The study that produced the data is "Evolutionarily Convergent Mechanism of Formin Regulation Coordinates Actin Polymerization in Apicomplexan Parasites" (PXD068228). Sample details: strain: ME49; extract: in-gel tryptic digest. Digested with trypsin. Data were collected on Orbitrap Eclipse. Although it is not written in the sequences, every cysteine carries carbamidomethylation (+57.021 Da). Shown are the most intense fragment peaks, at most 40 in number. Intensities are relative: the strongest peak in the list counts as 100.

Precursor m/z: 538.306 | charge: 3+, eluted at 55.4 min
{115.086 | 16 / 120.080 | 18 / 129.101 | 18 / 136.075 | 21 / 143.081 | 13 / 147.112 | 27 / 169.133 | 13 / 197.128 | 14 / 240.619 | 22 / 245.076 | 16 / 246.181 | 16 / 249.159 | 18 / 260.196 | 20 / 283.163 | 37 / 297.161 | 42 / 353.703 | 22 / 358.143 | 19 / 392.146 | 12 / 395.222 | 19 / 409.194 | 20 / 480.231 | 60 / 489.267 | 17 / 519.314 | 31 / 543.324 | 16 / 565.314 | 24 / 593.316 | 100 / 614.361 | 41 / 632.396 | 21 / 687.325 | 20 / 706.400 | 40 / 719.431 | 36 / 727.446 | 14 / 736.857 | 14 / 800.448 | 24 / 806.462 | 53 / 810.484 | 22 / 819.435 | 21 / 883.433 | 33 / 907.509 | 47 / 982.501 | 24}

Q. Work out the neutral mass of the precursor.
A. Multiplying (m/z − 1.00728) by 3 gives a neutral mass of 1611.896 Da.

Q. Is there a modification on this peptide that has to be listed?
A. No, none to report.

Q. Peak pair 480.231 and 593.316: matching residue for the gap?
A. Gap 113.085: leucine or isoleucine (L/I), residue mass 113.084.

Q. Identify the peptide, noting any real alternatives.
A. DRHALLTSSLSSVVK [99%]

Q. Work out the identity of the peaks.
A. y1-H2O 129.101, y1 147.112, b4 2+ 240.619, y2 246.181, b5 2+ 297.161, b6 2+ 353.703, b7-H2O 2+ 395.222, b3 409.194, b4 480.231, y5 519.314, b5 593.316, y6 632.396, b6 706.400, y7 719.431, y8 806.462, y9 907.509

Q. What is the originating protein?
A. Trypsin domain-containing protein (TGME49_262920, S8F4S0), residues 156 to 170.

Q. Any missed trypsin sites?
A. 1, located after R2.